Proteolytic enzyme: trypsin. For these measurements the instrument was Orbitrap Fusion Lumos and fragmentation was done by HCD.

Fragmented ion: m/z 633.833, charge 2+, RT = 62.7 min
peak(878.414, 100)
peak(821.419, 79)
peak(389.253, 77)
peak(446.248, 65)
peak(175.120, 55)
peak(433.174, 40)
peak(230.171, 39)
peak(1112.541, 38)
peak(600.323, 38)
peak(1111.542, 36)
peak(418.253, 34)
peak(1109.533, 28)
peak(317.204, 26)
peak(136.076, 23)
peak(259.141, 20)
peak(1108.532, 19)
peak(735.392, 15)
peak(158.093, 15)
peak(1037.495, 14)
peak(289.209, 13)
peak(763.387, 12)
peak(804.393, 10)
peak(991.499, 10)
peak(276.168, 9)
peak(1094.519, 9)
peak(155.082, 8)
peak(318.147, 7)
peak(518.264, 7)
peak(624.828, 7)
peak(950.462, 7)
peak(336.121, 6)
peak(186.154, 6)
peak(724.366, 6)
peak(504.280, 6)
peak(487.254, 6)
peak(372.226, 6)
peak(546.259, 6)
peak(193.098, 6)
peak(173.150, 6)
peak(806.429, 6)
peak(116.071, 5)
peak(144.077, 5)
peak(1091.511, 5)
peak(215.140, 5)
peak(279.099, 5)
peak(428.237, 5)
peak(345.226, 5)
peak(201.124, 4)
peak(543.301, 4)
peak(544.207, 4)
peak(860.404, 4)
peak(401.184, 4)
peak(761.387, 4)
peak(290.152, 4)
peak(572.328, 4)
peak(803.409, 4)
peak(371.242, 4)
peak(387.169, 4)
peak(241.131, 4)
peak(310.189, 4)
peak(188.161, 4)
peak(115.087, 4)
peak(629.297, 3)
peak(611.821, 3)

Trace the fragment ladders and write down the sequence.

At charge 2+, a precursor m/z of 633.833 gives a neutral mass of 1265.651 Da.

Stepping through the y ions from the C-terminus, beginning from water plus a proton (19.018):
y1 175.120: +156.102 = R
y2 276.168: +101.048 = T
y3 389.253: +113.085 = L/I
y4 504.280: +115.027 = D
y6 724.366: +220.086 = a gap (could be G + Y, in either order)
y7 821.419: +97.053 = P
y8 950.462: +129.043 = E
Delta (MH+ - last y): 316.20 = S with the terminal +229.16

The b series goes from the N-terminus, and its starting value is a proton (1.007):
b1 317.204: +316.197 = S with the terminal +229.16
b2 446.248: +129.044 = E
b3 543.301: +97.053 = P
b4 600.323: +57.022 = G
b5 763.387: +163.064 = Y
b6 878.414: +115.027 = D
b7 991.499: +113.085 = L/I
Between the last b ion and the whole peptide (MH+ - H2O): 257.15 = a gap (could be R + T, in either order)

Matched to (tmt)-SEPGYDLTR, 1265.645 Da calc. The masses do not tell L from I, so that choice is not read from the ladders.

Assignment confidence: almost certain, 99%
Peak assignments: y1 (175.12); y2 (276.17); y3 (389.25); y4 (504.28); y6 (724.37); y7 (821.42); y8 (950.46); b1 (317.20); b2 (446.25); b3 (543.30); b4 (600.32); b5 (763.39); b6 (878.41); b7 (991.50); y1-NH3 (158.09); y2-NH3 (259.14); y3-H2O (371.24); y3-NH3 (372.23); y4-NH3 (487.25); y7-H2O (803.41); y7-NH3 (804.39); b2-H2O (428.24); b6-H2O (860.40); a1 (289.21); a2 (418.25); a4 (572.33); a5 (735.39); p-H2O++ (624.83); internal PG (155.08); internal LT (215.14); internal YD (279.10); internal PGY (318.15); internal GYD (336.12); internal PGYD (433.17); internal PGYDL (546.26); imm Y (136.08); intact tag (230.17)